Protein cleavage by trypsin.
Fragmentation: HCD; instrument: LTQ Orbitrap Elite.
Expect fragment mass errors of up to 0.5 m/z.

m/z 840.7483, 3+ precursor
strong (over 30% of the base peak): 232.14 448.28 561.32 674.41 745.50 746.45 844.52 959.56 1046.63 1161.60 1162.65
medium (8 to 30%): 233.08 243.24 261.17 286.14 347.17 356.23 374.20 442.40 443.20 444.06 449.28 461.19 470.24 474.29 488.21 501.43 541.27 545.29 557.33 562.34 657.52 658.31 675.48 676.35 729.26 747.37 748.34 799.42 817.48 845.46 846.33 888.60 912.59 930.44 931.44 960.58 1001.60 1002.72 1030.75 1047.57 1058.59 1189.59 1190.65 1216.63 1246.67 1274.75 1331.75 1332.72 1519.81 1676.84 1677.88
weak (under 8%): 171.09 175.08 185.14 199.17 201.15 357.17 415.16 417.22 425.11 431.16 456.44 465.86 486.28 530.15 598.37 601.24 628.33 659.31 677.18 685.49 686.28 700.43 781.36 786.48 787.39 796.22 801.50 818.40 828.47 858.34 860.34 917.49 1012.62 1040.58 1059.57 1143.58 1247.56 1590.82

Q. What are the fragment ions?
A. 175.08: y1, 232.14: y2, 243.24: b2-H2O, 261.17: b2, 347.17: y3, 356.23: b3-H2O, 374.20: b3, 431.16: y4-NH3, 443.20: b4-H2O, 448.28: y4, 449.28: y4 isotope, 461.19: b4, 501.43: b10²⁺, 561.32: y5, 562.34: y5 isotope, 657.52: y13-H2O²⁺ or y6-NH3, 674.41: y6, 675.48: y6 isotope, 745.50: y7, 781.36: b16²⁺, 796.22: y16²⁺, 799.42: b8-H2O, 817.48: b8, 818.40: b8 isotope, 844.52: y8, 845.46: y8 isotope, 912.59: b9-H2O, 930.44: b9, 959.56: y9, 960.58: y9 isotope, 1001.60: b10, 1002.72: b10 isotope, 1030.75: y21²⁺, 1040.58: b11-H2O, 1046.63: y10, 1047.57: y10 isotope, 1058.59: b11, 1059.57: b11 isotope, 1143.58: y11-H2O, 1161.60: y11, 1162.65: y11 isotope, 1189.59: b12, 1190.65: b12 isotope, 1246.67: b13, 1247.56: b13 isotope, 1274.75: y12, 1331.75: y13, 1332.72: y13 isotope, 1519.81: y15, 1590.82: y16, 1676.84: b17, 1677.88: b17 isotope

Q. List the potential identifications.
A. EMLSPTSAIAGMGLDSDVALITDGR
Reliability: 0.99
Other candidates: none found

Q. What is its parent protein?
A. Dihydroxy-acid dehydratase (ilvD, B8I5A9, Ruminiclostridium cellulolyticum), residues 442 to 466.

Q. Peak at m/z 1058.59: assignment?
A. The signal at m/z 1058.59 is annotated b11: the first 11 residues (EMLSPTSAIAG), charge 1+.